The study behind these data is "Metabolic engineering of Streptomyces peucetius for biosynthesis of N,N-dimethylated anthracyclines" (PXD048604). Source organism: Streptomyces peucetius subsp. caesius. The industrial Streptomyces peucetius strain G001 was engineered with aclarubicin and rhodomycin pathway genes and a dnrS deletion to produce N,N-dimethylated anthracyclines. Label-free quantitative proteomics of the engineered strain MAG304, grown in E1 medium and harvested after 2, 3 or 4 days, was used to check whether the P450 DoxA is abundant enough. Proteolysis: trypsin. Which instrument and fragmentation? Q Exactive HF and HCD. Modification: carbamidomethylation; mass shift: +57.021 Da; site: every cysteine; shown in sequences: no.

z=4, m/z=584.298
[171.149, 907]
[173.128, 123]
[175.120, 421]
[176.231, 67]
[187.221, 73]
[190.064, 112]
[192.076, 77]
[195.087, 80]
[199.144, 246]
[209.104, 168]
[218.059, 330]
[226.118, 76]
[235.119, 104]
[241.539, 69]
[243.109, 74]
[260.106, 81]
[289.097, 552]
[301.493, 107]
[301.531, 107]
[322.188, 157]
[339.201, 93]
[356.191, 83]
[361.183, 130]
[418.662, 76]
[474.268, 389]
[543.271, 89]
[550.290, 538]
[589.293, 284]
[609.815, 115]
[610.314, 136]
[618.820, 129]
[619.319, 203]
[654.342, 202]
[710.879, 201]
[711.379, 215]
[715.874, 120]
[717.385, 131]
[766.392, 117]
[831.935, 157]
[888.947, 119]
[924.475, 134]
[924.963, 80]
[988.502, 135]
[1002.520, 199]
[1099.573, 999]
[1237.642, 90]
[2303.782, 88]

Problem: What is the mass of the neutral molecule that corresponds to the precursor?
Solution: Subtract 1.00728 from the m/z and multiply the result by 4: 2333.163 Da.

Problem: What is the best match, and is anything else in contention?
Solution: VVCGAANNQLAHPGVEKDLADR (99%)

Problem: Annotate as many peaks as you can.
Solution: {"175.12": "y1", "361.18": "y3", "474.27": "y4", "589.29": "y5", "717.39": "y6", "1002.52": "y9", "1099.57": "y10", "550.29": "y10++", "618.82": "y11++", "654.34": "y12++", "710.88": "y13++", "831.94": "y15++", "888.95": "y16++", "924.48": "y17++", "988.50": "y19++", "199.14": "b2", "609.82": "y11-H2O++", "766.39": "y14-NH3++", "171.15": "a2", "190.06": "int. CG-CO", "209.10": "int. AH", "218.06": "int. CG", "235.12": "int. HP", "243.11": "int. NQ", "260.11": "int. VC", "289.10": "int. CGA", "322.19": "int. LAH", "356.19": "int. NQL", "610.31": "y11-H2O++ iso1", "711.38": "y13++ iso1"}

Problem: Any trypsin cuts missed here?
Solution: n = 1; after K17.